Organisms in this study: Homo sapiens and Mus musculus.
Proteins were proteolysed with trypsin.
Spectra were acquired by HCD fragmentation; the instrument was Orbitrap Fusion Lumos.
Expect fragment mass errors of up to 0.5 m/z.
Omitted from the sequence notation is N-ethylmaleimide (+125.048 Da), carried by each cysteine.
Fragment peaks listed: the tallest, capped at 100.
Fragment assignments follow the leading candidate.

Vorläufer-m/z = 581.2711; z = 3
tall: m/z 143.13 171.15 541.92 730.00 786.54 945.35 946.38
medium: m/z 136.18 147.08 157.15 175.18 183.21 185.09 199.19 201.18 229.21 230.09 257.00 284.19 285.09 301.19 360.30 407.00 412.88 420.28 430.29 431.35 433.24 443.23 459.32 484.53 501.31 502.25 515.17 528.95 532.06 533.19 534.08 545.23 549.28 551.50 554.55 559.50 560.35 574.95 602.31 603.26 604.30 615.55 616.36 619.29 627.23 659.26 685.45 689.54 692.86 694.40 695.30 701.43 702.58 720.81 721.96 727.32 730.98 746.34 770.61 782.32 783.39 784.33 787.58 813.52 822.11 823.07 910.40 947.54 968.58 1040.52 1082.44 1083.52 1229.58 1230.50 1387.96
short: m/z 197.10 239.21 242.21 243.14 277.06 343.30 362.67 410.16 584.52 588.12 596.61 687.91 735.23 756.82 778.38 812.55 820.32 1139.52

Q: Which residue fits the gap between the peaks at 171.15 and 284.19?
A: A residue mass of 113.08, that of leucine or isoleucine (L/I), matches the observed gap of 113.04.

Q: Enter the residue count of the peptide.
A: A total of 14 residues.

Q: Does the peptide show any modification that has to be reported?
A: Nope.

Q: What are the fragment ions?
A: 175.18 is y1 | 619.29 is y4 | 782.32 is y5 | 945.35 is y6 | 1082.44 is y7 | 541.92 is y7++ | 1229.58 is y8 | 615.55 is y8++ | 694.40 is y10++ | 730.00 is y11++ | 786.54 is y12++ | 822.11 is y13++ | 171.15 is b2 | 284.19 is b3 | 784.33 is b13++ | 157.15 is y1-H2O | 515.17 is y3-NH3 | 143.13 is a2 | 136.18 is imm(Y) | 783.39 is y5 M+1 | 946.38 is y6 M+1 | 1083.52 is y7 M+1 | 1230.50 is y8 M+1

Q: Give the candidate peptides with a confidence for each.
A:
1. VALAGTFHYYSCER: 99%

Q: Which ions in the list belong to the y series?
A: y1, y4, y5, y6, y7, y8, y10, y11, y12 and y13.

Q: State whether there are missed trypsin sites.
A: The peptide contains none.

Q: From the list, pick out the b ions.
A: b2, b3 and b13.